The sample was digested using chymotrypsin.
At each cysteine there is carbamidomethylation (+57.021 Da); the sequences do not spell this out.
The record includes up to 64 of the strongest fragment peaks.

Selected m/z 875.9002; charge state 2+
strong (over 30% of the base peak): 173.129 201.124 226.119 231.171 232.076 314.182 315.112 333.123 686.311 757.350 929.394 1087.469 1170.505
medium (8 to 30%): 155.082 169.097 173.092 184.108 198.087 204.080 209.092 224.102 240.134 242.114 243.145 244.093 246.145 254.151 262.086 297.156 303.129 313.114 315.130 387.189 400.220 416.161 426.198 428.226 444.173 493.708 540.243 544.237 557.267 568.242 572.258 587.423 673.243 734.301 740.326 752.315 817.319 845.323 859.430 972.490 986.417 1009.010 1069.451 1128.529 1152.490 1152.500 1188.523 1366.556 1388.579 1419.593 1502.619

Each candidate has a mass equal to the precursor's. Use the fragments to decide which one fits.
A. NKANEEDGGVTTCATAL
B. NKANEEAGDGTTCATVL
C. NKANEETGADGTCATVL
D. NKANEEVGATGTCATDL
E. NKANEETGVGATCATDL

B, that is, NKANEEAGDGTTCATVL. Matches among the b and y ions: 5 for A, 14 for B, 10 for C, 5 for D and 5 for E.

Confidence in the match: secure
Peak assignments: 226.12 [b2-NH3] | 231.17 [y2] | 243.15 [b2] | 244.09 [AGD internal] | 297.16 [b3-NH3] | 314.18 [b3] | 315.11 [TCA-H2O internal] | 315.13 [ANE internal] | 333.12 [TCA internal] | 428.23 [b4] | 444.17 [ANEE internal] | 493.71 [b10(2+)] | 540.24 [b5-NH3] | 544.24 [b11(2+)] | 557.27 [b5] | 686.31 [b6] | 740.33 [b7-NH3] | 757.35 [b7] | 929.39 [b9] | 986.42 [b10] | 1069.45 [b11-H2O] | 1087.47 [b11] | 1170.51 [b12-H2O] | 1188.52 [b12] | 1419.59 [b14] | 1502.62 [b15-H2O]